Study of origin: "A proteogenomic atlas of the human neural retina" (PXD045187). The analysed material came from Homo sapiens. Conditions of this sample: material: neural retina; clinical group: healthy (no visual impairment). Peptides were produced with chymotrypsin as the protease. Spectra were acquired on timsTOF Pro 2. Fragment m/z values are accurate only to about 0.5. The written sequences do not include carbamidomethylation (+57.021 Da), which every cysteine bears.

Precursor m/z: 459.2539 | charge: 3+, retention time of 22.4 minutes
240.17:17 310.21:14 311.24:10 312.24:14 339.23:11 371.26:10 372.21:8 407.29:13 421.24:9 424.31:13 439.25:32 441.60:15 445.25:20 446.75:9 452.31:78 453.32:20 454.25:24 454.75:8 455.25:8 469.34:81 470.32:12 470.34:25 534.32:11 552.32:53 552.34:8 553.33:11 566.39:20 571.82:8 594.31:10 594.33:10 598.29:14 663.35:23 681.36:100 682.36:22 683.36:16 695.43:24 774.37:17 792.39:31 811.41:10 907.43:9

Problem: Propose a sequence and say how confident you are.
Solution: KILNPEEIEKY
P(correct): 99%

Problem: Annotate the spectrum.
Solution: y5 = 681.36 | b4 or b8^2 = 469.34 | b4-17 = 452.31 | y4 = 552.32 | y3 = 439.25 | y7^2 = 454.25 | b6 = 695.43 | y5-18 = 663.35 | y5 M+1 = 682.36 | b5 = 566.39 | b4-17 M+1 = 453.32 | y7-18^2 = 445.25 | y2 = 310.21 | b6-18^2 = 339.23 | y7 = 907.43 | y3-18 = 421.24

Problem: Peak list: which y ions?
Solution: y2, y3, y4, y5 and y7.